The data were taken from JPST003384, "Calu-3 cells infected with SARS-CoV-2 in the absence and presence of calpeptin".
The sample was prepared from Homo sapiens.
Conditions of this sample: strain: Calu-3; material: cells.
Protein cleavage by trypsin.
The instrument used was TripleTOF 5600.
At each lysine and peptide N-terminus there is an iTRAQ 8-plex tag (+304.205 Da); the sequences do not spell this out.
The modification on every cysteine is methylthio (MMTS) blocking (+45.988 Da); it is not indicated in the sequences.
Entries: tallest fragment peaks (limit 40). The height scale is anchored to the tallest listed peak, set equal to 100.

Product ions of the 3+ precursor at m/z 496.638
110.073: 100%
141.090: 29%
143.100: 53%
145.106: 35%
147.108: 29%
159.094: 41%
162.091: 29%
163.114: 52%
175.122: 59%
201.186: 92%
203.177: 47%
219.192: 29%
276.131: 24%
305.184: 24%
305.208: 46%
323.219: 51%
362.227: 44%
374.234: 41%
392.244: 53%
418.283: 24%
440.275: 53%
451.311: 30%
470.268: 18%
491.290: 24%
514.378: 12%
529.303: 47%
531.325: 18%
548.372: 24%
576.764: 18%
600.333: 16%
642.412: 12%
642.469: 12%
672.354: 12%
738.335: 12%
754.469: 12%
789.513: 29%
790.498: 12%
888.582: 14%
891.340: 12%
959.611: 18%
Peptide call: SHAVFQIILR
Est. probability: 0.98
Modified residues: only the fixed ones; Monoisotopic mass: 1486.8927 Da; Cleavages seen: 6 of 9; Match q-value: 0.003; From protein: Kinesin-like protein KIF2A (KIF2A, O00139); Measured neutral mass: 1486.892 Da; Order not fixed by the main ion series: F5-Q6
Peak labels: {"imm H": 110.073, "y1": 175.122, "b1": 392.244, "y4": 514.378, "b2": 529.303, "b3": 600.333, "y6": 789.513, "y7": 888.582, "y8": 959.611}